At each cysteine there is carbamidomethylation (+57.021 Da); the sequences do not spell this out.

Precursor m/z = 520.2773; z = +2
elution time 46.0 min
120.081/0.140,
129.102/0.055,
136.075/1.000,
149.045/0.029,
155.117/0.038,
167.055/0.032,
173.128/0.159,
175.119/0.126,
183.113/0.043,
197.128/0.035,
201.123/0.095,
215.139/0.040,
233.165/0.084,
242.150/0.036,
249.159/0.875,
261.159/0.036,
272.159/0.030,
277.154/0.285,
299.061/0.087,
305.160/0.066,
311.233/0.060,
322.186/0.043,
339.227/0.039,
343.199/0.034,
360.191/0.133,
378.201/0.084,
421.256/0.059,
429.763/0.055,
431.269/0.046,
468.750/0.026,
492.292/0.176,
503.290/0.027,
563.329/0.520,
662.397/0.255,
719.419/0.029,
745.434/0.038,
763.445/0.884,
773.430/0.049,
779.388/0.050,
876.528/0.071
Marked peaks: 129.10: y1-H2O, 136.08: Imm-Y, 197.13: PV internal, 201.12: y2-NH3, 249.16: a2, 277.15: b2, 360.19: b3-H2O, 378.20: b3
Possible identities:
- LYTTM[+15.9949]PVAK 0.45
- anything else 0.55

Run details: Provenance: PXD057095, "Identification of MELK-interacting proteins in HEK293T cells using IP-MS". Species: Homo sapiens. Recorded for this sample: strain: HEK293T; material: cell lysate; extract: anti-FLAG immunoprecipitate, 3×FLAG peptide eluate; time: 48 h after transfection. For digestion, trypsin was used. The spectra come from Q Exactive HF, and fragmentation was by HCD.